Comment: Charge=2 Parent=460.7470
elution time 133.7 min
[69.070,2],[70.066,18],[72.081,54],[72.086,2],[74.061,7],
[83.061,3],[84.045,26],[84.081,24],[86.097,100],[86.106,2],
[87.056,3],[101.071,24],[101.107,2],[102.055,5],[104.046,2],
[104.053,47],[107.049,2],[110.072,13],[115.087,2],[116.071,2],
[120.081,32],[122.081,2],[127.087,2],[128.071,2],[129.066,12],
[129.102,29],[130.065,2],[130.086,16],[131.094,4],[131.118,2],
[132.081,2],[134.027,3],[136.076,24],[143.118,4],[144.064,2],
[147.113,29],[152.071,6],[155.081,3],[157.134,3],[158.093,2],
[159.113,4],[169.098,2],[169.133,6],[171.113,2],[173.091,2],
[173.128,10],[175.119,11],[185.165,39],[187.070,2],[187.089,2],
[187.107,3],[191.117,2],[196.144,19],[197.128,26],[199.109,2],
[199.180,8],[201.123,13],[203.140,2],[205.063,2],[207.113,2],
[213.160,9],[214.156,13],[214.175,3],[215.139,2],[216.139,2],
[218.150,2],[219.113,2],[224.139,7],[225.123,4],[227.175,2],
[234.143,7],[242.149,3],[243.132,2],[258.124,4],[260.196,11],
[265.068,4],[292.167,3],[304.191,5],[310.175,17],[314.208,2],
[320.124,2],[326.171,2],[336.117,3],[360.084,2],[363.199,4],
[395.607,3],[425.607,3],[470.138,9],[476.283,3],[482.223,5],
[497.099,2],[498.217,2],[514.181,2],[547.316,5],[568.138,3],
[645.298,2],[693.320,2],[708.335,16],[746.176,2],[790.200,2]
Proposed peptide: VIC(+58.01)ALTSR
Match probability: 99%
Mods: carboxymethylation on C3
Share of listed intensity explained: 29%
Cleavages seen: 5 of 7
Precursor neutral mass: 919.479 Da
Order taken from the database: V1-I2, T6-S7
Annotated peaks: imm. L/I (86.097), imm. V (72.081), a2 (185.165), y6 (708.335), y1 (175.119), b2 (213.160), imm. T (74.061), y5 (547.316), y3 (363.199), y4 (476.283), y1-17 (158.093)

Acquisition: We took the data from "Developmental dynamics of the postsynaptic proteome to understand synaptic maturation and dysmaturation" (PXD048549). Species listed for the study: Callithrix jacchus and Mus musculus. Sample details: health: normal; time: adult; extract: postsynaptic density fraction. The proteins were cleaved with trypsin. Acquisition: HCD on Q Exactive HF-X.